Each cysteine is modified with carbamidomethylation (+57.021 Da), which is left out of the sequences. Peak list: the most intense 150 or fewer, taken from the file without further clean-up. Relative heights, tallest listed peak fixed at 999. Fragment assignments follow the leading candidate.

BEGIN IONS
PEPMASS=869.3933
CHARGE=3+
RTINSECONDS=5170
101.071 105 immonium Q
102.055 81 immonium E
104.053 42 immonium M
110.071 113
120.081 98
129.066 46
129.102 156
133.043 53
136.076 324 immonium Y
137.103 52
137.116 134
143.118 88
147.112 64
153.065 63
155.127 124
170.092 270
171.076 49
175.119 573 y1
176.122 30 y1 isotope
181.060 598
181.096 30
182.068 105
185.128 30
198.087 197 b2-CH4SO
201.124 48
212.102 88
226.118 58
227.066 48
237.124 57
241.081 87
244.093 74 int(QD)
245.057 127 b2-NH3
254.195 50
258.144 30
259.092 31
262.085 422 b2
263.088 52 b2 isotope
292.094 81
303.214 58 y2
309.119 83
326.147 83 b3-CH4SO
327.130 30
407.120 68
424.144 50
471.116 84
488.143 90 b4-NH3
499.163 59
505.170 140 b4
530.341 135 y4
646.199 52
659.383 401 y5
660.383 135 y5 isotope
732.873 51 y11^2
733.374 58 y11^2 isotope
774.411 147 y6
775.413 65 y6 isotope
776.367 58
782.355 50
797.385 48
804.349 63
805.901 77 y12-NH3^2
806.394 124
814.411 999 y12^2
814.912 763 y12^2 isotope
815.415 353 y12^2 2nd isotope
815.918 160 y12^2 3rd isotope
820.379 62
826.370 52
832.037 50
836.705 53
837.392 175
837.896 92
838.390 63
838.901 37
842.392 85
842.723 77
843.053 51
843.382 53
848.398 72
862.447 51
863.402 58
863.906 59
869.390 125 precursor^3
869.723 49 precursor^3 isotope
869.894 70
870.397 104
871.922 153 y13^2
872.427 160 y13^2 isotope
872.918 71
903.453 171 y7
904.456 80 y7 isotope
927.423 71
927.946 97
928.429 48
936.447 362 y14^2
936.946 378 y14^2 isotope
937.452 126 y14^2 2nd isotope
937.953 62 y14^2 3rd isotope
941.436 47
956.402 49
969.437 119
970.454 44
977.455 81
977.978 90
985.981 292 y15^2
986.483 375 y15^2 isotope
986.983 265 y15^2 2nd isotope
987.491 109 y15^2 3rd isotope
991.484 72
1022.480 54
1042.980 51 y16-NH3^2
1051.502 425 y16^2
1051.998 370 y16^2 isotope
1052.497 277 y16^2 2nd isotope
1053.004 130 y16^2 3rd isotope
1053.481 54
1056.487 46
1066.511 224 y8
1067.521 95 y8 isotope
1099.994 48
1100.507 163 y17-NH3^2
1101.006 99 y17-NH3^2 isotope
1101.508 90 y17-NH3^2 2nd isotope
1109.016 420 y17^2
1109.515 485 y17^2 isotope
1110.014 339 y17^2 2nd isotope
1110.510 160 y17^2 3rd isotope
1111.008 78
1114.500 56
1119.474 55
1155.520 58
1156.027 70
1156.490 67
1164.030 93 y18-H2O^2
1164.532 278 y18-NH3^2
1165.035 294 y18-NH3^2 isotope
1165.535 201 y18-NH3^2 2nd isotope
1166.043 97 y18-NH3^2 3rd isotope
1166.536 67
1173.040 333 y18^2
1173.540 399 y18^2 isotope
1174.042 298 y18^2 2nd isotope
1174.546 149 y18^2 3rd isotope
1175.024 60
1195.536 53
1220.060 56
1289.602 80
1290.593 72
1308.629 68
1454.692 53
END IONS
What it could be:
#1 NM[Oxidation]QDMVEDYRNKYEDEINKR (99%)
Mods: oxidation on M2; Molecular formula: C107H168N32O40S2; Calculated monoisotopic mass: 2605.1537 Da; Bonds covered: 15 of 19; Protein: Keratin, type II cytoskeletal 1 (KRT1, P04264); Position in protein: 258-277; Precursor neutral mass: 2605.158 Da; Order not shown by the fragments: N1-M2, R10-K12, I17-N18

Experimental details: organism=Homo sapiens. Experimental condition: material: breast tumour tissue (FFPE) spiked with super-SILAC mix. Protease used: trypsin. Fragmentation mode: HCD.